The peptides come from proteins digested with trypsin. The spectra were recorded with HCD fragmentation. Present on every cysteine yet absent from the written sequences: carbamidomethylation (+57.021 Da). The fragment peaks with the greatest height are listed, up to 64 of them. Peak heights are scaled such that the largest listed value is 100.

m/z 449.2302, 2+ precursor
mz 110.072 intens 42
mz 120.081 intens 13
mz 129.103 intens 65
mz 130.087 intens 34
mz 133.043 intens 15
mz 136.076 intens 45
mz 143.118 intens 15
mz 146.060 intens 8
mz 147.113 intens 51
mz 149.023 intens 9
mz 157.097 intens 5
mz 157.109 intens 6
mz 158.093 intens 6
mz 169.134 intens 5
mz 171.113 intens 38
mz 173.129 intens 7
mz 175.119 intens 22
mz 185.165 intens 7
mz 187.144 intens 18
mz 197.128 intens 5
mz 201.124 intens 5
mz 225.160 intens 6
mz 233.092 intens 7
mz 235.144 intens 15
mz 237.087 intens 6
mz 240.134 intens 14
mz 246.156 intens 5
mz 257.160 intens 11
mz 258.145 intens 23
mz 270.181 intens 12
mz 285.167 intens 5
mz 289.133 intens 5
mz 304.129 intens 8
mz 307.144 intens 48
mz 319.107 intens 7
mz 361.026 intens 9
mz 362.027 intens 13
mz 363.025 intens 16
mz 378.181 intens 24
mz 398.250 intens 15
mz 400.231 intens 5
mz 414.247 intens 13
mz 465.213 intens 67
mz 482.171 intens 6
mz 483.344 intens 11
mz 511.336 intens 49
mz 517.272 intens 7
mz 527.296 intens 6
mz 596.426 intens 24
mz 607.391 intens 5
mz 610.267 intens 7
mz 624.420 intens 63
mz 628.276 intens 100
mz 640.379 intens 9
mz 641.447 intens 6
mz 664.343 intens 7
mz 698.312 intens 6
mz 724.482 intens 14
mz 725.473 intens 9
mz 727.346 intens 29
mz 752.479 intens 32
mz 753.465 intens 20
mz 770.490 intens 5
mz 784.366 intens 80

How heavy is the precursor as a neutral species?
Subtract 1.00728 from the m/z and multiply the result by 2: 896.446 Da.

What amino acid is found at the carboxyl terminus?
Lysine, i.e. K.

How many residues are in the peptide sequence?
8 residues.

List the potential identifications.
LGVYSACK [0.99]

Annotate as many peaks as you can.
y1	147.11
y2	307.14
y3	378.18
y4	465.21
y5	628.28
y6	727.35
y7	784.37
b2	171.11
b3	270.18
y1-H2O	129.10
y1-NH3	130.09
y2-H2O	289.13
y5-H2O	610.27
a2	143.12
int. GV	157.10
int. SAC	319.11
int. YSAC	482.17
imm. C(cam)	133.04
imm. Y	136.08

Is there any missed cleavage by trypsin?
Zero.